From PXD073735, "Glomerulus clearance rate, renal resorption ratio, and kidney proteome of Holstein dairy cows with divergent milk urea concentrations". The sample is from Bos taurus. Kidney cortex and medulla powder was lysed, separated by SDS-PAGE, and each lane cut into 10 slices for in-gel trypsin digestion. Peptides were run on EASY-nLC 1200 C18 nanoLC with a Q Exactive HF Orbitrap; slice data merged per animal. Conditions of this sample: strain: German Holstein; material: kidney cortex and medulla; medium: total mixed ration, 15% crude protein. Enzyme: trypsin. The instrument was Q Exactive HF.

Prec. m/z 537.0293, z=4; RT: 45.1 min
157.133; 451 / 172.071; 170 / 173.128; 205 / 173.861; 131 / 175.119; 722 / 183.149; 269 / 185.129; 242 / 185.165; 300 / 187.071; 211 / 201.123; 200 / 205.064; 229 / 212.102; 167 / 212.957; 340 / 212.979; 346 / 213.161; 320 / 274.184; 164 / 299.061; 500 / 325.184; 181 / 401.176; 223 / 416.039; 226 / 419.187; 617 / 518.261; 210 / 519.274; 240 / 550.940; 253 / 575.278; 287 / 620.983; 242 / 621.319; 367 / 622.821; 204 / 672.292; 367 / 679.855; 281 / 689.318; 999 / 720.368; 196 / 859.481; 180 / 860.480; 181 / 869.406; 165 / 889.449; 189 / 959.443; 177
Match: ALGKDDFTKIPNGVNGVEDR
Conf.: probable, 90%
Modified residues: none | Chemical formula: C92H149N27O32 | Theoretical neutral mass: 2144.0862 Da | Precursor error: +0.9 ppm | Matched intensity: 47% | Bond coverage: 7 of 19 | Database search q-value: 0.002 | Source protein: Dihydropyrimidinase (DPYS, E1BFN6) | Location: 373-392 | Order taken from the database: A1-L2, G3-P11, N12-V14, E18-D19
Matched peaks: y6 at 689.318, y1 at 175.119, y3 at 419.187, a2 at 157.133, y6-NH3 at 672.292, y5 at 575.278, b2 at 185.129, y3-H2O at 401.176, y4 at 518.261, b14-NH3^2 at 720.368, int. IPN at 325.184, y9 at 959.443, int. NG at 172.071, int. PN at 212.102